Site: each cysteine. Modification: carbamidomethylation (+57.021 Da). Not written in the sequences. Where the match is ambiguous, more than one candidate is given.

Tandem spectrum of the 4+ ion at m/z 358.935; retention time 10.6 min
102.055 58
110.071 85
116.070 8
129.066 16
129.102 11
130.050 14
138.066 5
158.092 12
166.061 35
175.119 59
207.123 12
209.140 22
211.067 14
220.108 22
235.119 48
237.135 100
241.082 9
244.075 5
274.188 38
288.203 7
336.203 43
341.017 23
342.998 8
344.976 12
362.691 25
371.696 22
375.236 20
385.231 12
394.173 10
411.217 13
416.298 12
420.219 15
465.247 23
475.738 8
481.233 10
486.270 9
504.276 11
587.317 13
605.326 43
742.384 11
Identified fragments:
y1 175.119
y2 274.188
y3 375.236
y4 504.276
y5 605.326
y6 742.384
y6++ 371.696
y7++ 420.219
b2 237.135
b3 336.203
b4 465.247
y1-NH3 158.092
y4-H2O 486.270
y5-H2O 587.317
y6-H2O++ 362.691
y7-H2O++ 411.217
y8-H2O++ 475.738
a2 209.140
int PH-CO 207.123
int PH 235.119
imm(E) 102.055
imm(H) 110.071
Proposed peptide: VHVEEPHTETVR (confidence 0.99)
PTMs: none | Molecular formula: C61H97N19O21 | Theoretical neutral mass: 1431.7106 Da | Backbone bonds with an ion: 10 of 11 | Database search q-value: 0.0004 | Protein's organism: Homo sapiens | Observed mass: 1431.711 Da | Cleavage: one end was not made by the enzyme

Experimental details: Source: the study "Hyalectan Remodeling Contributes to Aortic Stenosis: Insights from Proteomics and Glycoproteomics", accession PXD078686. The sample was obtained from Homo sapiens. Enzyme: trypsin. MS instrument: Q Exactive HF | fragmentation: HCD.